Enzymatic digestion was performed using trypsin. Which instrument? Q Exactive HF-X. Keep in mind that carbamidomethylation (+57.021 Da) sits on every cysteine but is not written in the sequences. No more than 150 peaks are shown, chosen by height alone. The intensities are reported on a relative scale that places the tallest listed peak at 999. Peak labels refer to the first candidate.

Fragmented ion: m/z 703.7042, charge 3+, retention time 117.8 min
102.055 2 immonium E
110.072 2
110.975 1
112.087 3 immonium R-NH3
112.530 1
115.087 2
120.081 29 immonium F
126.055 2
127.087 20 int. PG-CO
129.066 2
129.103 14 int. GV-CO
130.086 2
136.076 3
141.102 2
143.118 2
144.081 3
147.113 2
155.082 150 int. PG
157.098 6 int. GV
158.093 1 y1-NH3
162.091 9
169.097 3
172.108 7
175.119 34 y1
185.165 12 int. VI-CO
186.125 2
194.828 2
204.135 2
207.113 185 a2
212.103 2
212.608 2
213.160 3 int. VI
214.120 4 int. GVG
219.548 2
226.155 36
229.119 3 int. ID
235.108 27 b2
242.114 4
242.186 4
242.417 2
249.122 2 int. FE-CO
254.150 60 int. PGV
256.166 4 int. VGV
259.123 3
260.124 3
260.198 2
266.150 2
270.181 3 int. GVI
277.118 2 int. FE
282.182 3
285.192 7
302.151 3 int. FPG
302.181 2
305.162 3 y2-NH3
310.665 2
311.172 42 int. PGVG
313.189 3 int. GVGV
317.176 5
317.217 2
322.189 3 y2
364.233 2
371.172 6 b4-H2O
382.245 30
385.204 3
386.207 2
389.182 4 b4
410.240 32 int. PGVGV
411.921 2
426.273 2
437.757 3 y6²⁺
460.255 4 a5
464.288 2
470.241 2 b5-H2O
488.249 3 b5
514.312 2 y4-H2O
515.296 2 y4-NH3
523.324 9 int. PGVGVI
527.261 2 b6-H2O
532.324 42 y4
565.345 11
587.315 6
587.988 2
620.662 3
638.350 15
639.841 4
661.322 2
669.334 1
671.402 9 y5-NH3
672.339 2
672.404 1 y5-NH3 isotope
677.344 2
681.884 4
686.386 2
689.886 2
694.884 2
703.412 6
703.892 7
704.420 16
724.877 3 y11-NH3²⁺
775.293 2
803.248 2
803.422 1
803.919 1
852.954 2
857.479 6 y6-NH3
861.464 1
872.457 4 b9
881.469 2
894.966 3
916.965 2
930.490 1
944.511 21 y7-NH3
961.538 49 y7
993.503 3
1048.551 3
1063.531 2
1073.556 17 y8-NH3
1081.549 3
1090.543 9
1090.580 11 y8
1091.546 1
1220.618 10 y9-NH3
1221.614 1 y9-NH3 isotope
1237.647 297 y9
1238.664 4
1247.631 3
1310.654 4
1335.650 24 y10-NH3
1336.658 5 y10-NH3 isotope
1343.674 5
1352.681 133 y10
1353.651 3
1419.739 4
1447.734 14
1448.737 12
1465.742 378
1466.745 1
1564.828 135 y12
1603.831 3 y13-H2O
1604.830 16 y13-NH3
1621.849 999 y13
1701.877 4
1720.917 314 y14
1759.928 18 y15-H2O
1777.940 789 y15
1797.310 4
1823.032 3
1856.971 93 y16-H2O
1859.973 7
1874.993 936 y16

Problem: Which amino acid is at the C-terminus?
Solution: R (arginine).

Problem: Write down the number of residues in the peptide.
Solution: Length: 18 residues.

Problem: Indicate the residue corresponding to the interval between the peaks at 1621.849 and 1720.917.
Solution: Difference 99.068, in line with valine (V) (residue mass 99.068).

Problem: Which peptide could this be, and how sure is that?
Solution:
  SFPGVGVIDFESWRPIFR: 99%

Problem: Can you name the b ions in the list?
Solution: b2, b4, b5 and b9.

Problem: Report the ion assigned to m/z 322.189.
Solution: The ion y2 gives the peak at m/z 322.189; it corresponds to the last 2 residues (FR), charge 1+.

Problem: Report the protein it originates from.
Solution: Hyaluronidase (Q08169), residues 135 to 152; it is shared, with other genes numbering 1.

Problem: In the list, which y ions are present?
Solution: y1, y2, y4, y6, y7, y8, y9, y10, y12, y13, y14, y15 and y16.